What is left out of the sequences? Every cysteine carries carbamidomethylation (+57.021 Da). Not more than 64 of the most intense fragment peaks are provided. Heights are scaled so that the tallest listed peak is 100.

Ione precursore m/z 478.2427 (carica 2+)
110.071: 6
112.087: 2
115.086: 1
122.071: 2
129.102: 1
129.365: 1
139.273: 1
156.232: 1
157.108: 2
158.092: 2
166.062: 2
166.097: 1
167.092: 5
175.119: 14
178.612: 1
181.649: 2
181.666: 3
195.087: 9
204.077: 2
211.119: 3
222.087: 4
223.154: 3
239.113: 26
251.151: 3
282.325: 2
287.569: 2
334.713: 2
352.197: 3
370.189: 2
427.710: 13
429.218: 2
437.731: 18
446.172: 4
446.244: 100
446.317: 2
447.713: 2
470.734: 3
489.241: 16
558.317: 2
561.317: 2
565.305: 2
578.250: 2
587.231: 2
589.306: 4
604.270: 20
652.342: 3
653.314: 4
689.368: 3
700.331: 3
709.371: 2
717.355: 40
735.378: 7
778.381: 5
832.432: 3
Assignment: RM[Oxidation]SYVQR - 0.90
Molecular formula: C39H66N14O12S
Calculated monoisotopic mass: 954.4705 Da
Precursor mass error: +0.3 ppm
Explained intensity: 38%
Bonds covered: 4 of 6
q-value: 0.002
Protein: 3-oxoacyl-[acyl-carrier-protein] synthase 1 (kasA, P9WQD9)
Position in protein: 79-85
Protein's organism: Mycobacterium tuberculosis
Order not shown by the fragments: R1-M2, Y4-V5
Fragment ions: Imm-R-NH3 at 112.087; y1-H2O at 157.108; y1-NH3 at 158.092; y1 at 175.119; parent-CH4SO 2+ at 446.244; y4 at 565.305; b5-CH4SO at 589.306; y5 at 652.342; b5 at 653.314; y6-CH4SO at 735.378
Another precursor seems to contribute: THLDANER, charge 2, m/z 478.23; its peaks: b2 at 239.113; b3 at 352.197; y4 at 489.241; y5 at 604.270; y6 at 717.355

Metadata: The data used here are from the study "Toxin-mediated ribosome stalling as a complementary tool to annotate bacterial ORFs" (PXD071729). The specimen is from Mycobacterium tuberculosis H37Rv. The proteins had been digested by trypsin. Data acquired on Orbitrap Eclipse.